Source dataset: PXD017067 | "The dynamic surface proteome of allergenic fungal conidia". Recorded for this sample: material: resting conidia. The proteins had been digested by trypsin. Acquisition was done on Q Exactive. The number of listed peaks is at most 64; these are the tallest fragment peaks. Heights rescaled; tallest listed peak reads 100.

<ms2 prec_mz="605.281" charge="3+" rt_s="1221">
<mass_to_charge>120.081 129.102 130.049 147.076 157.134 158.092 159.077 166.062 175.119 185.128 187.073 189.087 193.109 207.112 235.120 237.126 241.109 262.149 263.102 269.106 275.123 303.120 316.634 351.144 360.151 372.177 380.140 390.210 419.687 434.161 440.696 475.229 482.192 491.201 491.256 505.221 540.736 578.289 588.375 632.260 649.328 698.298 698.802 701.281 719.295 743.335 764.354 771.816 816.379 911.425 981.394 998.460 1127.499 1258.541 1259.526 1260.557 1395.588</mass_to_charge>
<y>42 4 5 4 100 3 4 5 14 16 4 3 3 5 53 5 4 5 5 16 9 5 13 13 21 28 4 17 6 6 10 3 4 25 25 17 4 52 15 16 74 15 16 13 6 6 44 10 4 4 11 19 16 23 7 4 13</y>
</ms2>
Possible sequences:
#1 ALPHHMESFDASTQSR - 0.99
Modifications: none; Chemical formula: C76H116N24O26S; Calculated monoisotopic mass: 1812.8213 Da; Matched intensity: 73%; Bonds covered: 13 of 15; From protein: Glucan endo-1,3-beta-D-glucosidase 1 (AFUA_1G04260, Q4WJZ7); Termini: one end was not made by the enzyme
Assigned peaks: immonium F = 120.08 | a2+ = 157.13 | y1-NH3+ = 158.09 | internal AS = 159.08 | y1+ = 175.12 | b2+ = 185.13 | internal DA = 187.07 | internal ST = 189.09 | internal PH = 235.12 | y4-H2O++ = 237.13 | y2+ = 262.15 | internal FD = 263.10 | internal HM = 269.11 | internal PHH = 372.18 | y3+ = 390.21 | y4+ = 491.26 | y5+ = 578.29 | internal PHHME = 632.26 | y6+ = 649.33 | y12++ = 698.30 | y12++ isotope = 698.80 | internal PHHMES = 719.30 | y7+ = 764.35 | b7+ = 816.38 | y8+ = 911.43 | y9+ = 998.46 | y10+ = 1127.50 | y11+ = 1258.54 | y12+ = 1395.59